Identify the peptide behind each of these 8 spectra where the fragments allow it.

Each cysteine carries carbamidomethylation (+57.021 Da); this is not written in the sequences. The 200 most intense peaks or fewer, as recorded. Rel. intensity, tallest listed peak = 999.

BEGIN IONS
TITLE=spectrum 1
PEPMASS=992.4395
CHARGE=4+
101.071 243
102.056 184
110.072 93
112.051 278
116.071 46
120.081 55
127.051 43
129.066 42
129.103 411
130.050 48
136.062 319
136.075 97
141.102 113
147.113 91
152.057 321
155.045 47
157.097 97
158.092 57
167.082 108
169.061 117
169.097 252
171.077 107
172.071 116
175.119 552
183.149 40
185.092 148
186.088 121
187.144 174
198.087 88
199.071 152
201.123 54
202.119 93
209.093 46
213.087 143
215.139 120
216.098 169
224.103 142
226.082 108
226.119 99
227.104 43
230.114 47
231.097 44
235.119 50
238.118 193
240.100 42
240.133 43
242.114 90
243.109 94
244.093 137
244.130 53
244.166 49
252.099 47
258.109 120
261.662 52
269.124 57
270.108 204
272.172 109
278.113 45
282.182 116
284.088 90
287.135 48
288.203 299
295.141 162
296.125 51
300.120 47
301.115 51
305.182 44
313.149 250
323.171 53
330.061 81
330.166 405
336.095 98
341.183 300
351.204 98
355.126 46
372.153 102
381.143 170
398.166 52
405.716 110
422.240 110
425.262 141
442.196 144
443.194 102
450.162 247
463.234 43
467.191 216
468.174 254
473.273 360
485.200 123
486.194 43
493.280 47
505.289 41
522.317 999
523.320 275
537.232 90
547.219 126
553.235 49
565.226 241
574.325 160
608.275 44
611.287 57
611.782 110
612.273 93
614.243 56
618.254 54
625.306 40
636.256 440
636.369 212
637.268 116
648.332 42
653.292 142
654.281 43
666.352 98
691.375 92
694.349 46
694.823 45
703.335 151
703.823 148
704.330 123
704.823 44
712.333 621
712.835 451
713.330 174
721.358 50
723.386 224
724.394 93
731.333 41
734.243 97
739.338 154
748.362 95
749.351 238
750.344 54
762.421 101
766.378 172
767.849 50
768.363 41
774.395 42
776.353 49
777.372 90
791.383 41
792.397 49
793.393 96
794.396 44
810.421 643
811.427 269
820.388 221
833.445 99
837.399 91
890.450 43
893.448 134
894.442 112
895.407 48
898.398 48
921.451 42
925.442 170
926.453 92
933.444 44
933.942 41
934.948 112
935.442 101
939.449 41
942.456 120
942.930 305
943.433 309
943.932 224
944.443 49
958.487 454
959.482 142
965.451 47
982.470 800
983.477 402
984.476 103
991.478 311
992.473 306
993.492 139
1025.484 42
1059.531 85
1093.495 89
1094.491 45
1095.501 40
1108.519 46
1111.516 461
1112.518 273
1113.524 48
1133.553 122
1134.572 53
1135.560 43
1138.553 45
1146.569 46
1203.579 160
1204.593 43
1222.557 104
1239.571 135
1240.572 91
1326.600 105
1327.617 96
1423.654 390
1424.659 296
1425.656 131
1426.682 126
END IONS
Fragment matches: none
Likeliest peptide: no reliable match

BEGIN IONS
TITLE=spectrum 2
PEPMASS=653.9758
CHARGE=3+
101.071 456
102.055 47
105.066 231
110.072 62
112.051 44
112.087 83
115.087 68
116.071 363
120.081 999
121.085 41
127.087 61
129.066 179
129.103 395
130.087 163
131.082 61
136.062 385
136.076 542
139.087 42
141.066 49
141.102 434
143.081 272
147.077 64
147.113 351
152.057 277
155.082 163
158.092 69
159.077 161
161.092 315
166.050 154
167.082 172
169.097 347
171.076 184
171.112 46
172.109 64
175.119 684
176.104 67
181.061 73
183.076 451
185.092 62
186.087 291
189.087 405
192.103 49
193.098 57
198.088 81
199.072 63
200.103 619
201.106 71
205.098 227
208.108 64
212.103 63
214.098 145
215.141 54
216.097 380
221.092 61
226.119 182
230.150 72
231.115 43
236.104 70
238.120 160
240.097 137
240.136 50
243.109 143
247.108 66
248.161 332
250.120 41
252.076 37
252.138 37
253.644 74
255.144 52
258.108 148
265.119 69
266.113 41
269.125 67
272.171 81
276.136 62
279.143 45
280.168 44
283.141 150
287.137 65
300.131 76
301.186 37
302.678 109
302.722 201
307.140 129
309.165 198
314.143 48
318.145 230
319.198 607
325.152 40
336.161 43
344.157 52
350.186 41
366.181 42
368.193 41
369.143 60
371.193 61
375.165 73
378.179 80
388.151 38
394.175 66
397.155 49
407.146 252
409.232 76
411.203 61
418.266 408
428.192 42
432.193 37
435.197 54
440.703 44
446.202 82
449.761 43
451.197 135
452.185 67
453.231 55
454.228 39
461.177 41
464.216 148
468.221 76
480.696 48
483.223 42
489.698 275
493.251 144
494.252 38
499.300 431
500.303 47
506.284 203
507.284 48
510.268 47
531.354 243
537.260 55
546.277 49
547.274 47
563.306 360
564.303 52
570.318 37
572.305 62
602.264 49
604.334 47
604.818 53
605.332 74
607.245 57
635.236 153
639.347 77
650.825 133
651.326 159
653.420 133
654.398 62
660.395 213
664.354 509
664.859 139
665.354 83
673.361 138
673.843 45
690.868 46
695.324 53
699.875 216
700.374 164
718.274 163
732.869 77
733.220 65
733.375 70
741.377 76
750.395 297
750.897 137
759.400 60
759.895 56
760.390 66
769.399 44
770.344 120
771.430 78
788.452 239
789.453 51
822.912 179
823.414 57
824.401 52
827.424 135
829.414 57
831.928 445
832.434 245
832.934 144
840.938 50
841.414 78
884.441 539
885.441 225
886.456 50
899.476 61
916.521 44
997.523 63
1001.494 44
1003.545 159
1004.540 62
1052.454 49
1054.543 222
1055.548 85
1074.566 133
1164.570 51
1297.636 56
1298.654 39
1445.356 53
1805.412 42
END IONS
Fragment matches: [(147.113, "y1+"), (248.161, "y2+"), (319.198, "y3+"), (418.266, "y4+"), (531.354, "y5+"), (660.395, "y6+"), (788.452, "y7+"), (1003.545, "y9+"), (189.087, "b2+"), (464.216, "b5+"), (129.103, "y1-H2O+"), (130.087, "y1-NH3+"), (230.150, "y2-H2O+"), (116.071, "y2-NH3++"), (301.186, "y3-H2O+"), (771.430, "y7-NH3+"), (899.476, "y8-NH3+"), (564.303, "y11-H2O++"), (171.076, "b2-H2O+"), (318.145, "b3-H2O+"), (375.165, "b4-H2O+"), (446.202, "b5-H2O+"), (161.092, "a2+"), (198.088, "int GAS-H2O"), (216.097, "int GAS"), (240.136, "int PAA"), (269.125, "int ASQ-H2O"), (276.136, "int FGA"), (287.137, "int ASQ"), (344.157, "int SQQ"), (371.193, "int QEI"), (101.071, "Imm-Q"), (102.055, "Imm-E"), (120.081, "Imm-F"), (121.085, "Imm-F 13C"), (789.453, "y7+ 13C"), (1004.540, "y9+ 13C")]
Likeliest peptide: STFGASS(+79.97)PAASQQEIVATK (probable, 85%); STFGAS(+79.97)SPAASQQEIVATK (outside chance, 10%)
These differ only in where the modification sits.
Mods: phosphorylation on S7

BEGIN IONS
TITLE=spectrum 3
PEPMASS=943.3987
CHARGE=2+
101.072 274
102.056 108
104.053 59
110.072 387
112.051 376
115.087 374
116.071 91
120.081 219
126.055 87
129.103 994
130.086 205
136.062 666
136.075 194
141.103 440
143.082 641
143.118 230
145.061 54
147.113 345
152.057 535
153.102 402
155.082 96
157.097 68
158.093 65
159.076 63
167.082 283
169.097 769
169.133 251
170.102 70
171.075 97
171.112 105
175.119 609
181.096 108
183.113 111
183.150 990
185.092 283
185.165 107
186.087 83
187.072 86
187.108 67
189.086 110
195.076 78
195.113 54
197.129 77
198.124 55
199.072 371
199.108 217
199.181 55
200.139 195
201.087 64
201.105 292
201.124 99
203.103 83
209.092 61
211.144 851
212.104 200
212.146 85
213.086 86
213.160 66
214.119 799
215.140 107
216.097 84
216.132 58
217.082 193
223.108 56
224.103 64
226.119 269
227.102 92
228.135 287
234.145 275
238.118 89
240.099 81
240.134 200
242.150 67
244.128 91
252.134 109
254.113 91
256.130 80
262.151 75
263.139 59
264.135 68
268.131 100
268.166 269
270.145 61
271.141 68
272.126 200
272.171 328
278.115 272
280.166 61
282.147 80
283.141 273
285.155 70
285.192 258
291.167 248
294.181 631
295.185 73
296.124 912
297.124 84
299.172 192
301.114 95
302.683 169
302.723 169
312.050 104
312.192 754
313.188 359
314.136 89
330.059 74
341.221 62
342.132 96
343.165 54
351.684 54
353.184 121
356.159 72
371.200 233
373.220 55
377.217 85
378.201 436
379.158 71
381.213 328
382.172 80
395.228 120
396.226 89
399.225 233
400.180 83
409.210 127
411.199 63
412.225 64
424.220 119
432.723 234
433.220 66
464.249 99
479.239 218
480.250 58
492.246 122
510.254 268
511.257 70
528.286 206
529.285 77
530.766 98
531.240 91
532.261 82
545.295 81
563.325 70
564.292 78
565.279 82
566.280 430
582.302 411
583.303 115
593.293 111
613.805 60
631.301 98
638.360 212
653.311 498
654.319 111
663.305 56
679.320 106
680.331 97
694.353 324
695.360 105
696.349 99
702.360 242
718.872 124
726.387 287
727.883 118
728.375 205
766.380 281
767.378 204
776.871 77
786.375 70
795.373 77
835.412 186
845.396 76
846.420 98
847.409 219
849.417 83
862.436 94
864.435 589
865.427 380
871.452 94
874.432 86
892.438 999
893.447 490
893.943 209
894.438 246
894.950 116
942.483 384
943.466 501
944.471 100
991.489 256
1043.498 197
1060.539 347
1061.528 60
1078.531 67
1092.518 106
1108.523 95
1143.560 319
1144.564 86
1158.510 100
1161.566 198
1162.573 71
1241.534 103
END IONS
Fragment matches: none
Likeliest peptide: unassigned

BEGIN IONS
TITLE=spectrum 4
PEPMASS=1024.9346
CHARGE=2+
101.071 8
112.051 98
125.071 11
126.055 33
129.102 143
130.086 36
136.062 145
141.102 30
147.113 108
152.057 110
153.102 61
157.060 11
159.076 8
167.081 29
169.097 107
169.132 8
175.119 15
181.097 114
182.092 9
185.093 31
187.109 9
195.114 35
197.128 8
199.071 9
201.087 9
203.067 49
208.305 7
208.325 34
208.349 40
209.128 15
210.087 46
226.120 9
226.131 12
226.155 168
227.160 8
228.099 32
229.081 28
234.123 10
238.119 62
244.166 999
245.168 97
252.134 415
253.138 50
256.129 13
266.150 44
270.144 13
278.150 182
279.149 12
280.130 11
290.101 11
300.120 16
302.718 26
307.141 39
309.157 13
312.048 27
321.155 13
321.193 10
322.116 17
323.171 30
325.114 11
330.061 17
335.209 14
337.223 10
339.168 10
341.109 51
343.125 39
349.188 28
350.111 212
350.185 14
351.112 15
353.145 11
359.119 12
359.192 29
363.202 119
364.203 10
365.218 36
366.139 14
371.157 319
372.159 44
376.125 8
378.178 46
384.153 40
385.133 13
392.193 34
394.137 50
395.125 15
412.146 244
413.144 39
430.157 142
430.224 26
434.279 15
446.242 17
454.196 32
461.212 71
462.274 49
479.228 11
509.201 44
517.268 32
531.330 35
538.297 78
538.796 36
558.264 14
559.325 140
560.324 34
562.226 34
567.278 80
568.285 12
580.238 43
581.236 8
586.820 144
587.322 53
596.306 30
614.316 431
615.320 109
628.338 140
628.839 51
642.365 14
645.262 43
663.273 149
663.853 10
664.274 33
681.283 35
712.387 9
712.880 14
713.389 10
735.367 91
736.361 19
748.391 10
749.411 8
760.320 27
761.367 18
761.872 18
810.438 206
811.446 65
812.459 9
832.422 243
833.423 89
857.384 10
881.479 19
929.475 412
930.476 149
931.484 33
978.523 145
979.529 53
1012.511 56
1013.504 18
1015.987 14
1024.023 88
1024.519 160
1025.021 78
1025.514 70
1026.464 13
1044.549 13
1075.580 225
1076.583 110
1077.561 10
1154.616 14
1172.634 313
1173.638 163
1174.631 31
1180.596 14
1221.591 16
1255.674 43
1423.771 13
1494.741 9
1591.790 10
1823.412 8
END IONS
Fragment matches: [(147.113, "y1+"), (244.166, "y2+"), (359.192, "y3+"), (430.224, "y4+"), (517.268, "y5+"), (614.316, "y6+"), (810.438, "y8+"), (881.479, "y9+"), (978.523, "y10+"), (1075.580, "y11+"), (538.297, "y11++"), (1172.634, "y12+"), (586.820, "y12++"), (761.367, "y15++"), (203.067, "b2+"), (290.101, "b3+"), (129.102, "y1-H2O+"), (130.086, "y1-NH3+"), (226.155, "y2-H2O+"), (596.306, "y6-H2O+"), (1154.616, "y12-H2O+"), (1255.674, "y13-H3PO4+"), (628.338, "y13-H3PO4++"), (663.853, "y14-H3PO4++"), (1423.771, "y15-H3PO4+"), (712.387, "y15-H3PO4++"), (359.119, "b4-H3PO4+"), (430.157, "b5-H3PO4+"), (238.119, "int PSA-H2O"), (256.129, "int PSA"), (266.150, "int PPA"), (350.111, "int PAT(+79.97)"), (363.202, "int PPPA"), (365.218, "int PAPV"), (371.157, "int PSAD"), (376.125, "int T(+79.97)PP"), (462.274, "int PPAPV"), (559.325, "int PPPAPV"), (567.278, "int PVPSAD"), (227.160, "y2-H2O+ 13C"), (245.168, "y2+ 13C"), (351.112, "int PAT(+79.97) 13C"), (364.203, "int PPPA 13C"), (372.159, "int PSAD 13C"), (538.796, "y11++ 13C"), (560.324, "int PPPAPV 13C"), (568.285, "int PVPSAD 13C"), (587.322, "y12++ 13C"), (615.320, "y6+ 13C"), (628.839, "y13-H3PO4++ 13C"), (712.880, "y15-H3PO4++ 13C"), (713.389, "y15-H3PO4++ 13C2"), (761.872, "y15++ 13C"), (811.446, "y8+ 13C"), (812.459, "y8+ 13C2"), (979.529, "y10+ 13C"), (1076.583, "y11+ 13C"), (1173.638, "y12+ 13C"), (1174.631, "y12+ 13C2")]
Likeliest peptide: SDSS(+79.97)APAT(+79.97)PPPAPVPSADPK (favoured, 75%); SDS(+79.97)SAPAT(+79.97)PPPAPVPSADPK (outside chance, 15%); S(+79.97)DSSAPAT(+79.97)PPPAPVPSADPK (outside chance, 10%)
These differ only in where the modification sits.

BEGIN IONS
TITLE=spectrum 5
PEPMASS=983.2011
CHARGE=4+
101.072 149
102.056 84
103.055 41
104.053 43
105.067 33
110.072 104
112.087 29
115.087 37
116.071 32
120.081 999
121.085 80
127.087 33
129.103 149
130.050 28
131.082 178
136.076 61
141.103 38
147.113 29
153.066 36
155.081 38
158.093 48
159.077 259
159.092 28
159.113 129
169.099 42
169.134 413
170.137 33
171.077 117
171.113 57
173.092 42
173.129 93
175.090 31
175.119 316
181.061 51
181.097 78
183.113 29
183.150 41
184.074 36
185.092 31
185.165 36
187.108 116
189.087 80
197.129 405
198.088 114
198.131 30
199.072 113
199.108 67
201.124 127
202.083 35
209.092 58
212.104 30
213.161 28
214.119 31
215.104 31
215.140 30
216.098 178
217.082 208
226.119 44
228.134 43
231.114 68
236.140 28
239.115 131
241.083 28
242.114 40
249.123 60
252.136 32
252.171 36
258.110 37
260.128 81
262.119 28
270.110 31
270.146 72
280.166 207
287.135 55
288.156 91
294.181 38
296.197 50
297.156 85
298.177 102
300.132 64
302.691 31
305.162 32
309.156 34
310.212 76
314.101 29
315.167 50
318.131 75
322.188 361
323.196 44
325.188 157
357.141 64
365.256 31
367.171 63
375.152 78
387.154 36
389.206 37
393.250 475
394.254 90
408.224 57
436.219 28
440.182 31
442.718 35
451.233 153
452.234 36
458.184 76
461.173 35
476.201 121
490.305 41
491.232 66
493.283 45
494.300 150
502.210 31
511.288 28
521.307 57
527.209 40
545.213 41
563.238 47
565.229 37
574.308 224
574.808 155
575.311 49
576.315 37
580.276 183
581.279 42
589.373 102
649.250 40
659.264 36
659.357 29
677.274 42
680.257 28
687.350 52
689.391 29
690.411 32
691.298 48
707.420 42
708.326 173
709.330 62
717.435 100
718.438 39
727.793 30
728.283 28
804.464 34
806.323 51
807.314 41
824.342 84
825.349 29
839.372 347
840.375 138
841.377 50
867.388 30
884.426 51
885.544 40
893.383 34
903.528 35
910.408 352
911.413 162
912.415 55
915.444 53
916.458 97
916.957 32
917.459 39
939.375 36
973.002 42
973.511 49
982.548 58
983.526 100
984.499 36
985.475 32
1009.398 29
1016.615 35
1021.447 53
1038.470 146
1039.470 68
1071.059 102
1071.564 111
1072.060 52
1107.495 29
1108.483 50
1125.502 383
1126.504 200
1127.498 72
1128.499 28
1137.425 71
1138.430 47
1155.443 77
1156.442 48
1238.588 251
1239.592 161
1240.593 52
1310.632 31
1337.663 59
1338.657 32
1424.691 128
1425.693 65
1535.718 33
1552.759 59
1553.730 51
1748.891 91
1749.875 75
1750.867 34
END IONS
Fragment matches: none
Likeliest peptide: none found

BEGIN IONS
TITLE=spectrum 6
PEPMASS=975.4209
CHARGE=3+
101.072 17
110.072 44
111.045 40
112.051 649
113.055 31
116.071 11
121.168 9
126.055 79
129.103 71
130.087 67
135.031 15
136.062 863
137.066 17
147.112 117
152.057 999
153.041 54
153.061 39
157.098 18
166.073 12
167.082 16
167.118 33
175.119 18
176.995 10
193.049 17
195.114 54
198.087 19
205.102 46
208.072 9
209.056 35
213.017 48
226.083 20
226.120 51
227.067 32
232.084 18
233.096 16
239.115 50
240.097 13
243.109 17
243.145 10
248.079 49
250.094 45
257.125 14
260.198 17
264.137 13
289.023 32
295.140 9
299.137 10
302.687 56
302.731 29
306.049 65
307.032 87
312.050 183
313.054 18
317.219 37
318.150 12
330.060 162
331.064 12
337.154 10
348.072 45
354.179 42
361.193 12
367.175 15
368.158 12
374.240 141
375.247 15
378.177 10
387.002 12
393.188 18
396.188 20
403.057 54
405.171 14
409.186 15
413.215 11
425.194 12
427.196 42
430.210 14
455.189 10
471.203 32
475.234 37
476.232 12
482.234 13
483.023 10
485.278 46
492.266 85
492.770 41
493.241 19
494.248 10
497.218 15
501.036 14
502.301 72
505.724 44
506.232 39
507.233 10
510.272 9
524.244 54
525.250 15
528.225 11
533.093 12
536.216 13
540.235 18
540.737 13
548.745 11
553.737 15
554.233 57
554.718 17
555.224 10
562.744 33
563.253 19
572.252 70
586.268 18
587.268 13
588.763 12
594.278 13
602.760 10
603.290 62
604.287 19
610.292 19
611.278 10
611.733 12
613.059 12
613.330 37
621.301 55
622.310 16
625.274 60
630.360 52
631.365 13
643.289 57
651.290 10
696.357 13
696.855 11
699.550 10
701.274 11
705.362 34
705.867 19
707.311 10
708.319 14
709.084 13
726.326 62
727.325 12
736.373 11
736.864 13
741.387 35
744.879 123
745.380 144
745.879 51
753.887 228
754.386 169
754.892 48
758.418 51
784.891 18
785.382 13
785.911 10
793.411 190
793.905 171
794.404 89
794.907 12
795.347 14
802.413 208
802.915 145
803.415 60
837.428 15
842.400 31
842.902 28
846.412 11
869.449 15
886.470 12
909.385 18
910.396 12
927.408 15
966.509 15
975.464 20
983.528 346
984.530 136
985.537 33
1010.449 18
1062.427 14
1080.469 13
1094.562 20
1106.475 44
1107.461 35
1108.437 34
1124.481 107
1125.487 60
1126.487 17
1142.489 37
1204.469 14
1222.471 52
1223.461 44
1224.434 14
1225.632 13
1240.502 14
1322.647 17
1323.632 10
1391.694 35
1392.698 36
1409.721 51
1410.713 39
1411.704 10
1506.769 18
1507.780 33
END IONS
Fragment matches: none
Likeliest peptide: unknown

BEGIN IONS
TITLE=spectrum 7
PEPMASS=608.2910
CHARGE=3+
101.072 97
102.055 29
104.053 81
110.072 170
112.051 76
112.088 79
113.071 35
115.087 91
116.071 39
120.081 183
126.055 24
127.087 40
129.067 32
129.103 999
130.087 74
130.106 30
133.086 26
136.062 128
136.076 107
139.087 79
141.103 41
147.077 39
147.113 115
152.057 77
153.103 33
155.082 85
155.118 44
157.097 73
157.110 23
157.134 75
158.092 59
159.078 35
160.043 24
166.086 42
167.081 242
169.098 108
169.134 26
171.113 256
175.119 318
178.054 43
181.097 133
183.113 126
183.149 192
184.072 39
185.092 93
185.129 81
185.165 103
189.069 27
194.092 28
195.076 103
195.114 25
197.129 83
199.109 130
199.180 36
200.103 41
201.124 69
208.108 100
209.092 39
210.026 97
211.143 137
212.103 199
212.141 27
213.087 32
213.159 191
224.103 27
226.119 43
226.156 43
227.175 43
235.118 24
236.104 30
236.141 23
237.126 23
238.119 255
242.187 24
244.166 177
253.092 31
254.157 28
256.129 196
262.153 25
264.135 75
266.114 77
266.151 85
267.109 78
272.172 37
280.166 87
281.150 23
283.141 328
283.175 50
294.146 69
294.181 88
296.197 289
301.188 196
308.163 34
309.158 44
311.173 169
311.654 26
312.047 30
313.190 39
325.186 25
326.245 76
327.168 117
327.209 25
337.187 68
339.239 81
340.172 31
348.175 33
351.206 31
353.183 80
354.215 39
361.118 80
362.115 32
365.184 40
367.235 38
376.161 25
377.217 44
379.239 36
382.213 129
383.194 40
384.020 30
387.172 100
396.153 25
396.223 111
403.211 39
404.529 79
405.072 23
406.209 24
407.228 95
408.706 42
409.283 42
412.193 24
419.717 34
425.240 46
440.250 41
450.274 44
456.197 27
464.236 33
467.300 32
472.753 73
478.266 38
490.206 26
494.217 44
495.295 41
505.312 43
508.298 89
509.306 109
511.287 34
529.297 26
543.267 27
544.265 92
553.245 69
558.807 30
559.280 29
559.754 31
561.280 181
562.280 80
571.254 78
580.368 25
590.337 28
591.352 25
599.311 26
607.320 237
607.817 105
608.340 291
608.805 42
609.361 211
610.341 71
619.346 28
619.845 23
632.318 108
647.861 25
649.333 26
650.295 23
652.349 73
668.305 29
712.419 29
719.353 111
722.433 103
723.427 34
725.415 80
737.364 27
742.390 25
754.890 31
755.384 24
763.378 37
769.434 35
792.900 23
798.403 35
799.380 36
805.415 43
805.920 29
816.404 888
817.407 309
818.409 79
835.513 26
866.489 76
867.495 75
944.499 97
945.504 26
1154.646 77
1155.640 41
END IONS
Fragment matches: [(175.119, "y1+"), (262.153, "y2+"), (561.280, "y5+"), (632.318, "y6+"), (719.353, "y7+"), (816.404, "y8+"), (408.706, "y8++"), (944.499, "y9+"), (472.753, "y9++"), (529.297, "y10++"), (1154.646, "y11+"), (199.109, "b2+"), (256.129, "b3+"), (387.172, "b4+"), (157.110, "y1-H2O+"), (158.092, "y1-NH3+"), (376.161, "y3-NH3+"), (224.103, "y4-NH3++"), (543.267, "y5-H2O+"), (799.380, "y8-NH3+"), (619.346, "y12-H3PO4++"), (181.097, "b2-H2O+"), (238.119, "b3-H2O+"), (571.254, "b6-H3PO4+"), (171.113, "a2+"), (313.190, "int KPS"), (327.168, "int SAPA"), (339.239, "int PLK"), (353.183, "int PSAP"), (104.053, "Imm-M"), (112.088, "Imm-R-NH3"), (562.280, "y5+ 13C"), (619.845, "y12-H3PO4++ 13C"), (817.407, "y8+ 13C"), (818.409, "y8+ 13C2"), (945.504, "y9+ 13C"), (1155.640, "y11+ 13C")]
Likeliest peptide: PTGMTT(+79.97)PLKPSAPAMSR (probable, 85%); PTGMT(+79.97)TPLKPSAPAMSR (outside chance, 15%)
These differ only in where the modification sits.
Mods: phosphorylation on T6

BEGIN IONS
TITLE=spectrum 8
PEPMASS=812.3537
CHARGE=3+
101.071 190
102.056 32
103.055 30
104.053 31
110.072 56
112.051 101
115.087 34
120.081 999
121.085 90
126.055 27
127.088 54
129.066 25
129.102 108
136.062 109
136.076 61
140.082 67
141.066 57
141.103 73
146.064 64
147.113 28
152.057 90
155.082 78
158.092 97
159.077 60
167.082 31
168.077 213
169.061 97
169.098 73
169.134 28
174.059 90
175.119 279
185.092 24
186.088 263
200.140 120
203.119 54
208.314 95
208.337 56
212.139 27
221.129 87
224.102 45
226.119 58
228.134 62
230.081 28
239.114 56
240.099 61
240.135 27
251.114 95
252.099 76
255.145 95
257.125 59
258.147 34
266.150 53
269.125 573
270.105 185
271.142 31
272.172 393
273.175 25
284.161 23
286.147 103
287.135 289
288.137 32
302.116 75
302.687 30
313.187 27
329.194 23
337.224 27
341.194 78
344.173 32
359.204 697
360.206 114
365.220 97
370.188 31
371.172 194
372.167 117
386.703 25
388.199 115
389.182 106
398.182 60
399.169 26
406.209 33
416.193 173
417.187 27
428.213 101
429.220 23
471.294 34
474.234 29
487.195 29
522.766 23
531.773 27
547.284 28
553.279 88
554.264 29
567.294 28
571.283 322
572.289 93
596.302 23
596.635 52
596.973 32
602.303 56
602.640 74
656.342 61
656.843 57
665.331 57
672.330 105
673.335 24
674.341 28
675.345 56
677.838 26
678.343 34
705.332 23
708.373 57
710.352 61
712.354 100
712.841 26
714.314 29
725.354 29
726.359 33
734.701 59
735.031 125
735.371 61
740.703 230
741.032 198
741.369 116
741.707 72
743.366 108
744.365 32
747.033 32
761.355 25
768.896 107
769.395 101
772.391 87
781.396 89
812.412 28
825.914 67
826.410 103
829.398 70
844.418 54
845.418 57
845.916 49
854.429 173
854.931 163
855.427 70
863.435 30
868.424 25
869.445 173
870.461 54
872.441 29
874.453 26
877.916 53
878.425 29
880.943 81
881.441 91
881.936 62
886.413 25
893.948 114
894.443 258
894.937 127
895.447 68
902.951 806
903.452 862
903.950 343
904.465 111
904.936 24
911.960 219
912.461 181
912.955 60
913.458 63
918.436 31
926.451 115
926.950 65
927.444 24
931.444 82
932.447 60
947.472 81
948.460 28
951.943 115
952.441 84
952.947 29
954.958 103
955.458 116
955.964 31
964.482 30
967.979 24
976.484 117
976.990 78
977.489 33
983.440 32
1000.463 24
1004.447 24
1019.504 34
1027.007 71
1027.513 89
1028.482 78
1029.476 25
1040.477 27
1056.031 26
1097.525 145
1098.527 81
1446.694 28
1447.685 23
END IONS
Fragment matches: none
Likeliest peptide: no confident match

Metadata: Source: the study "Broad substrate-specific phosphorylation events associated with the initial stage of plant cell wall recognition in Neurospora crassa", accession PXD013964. The biological source of the sample is Neurospora crassa. The experiment used Q Exactive as its mass spectrometer.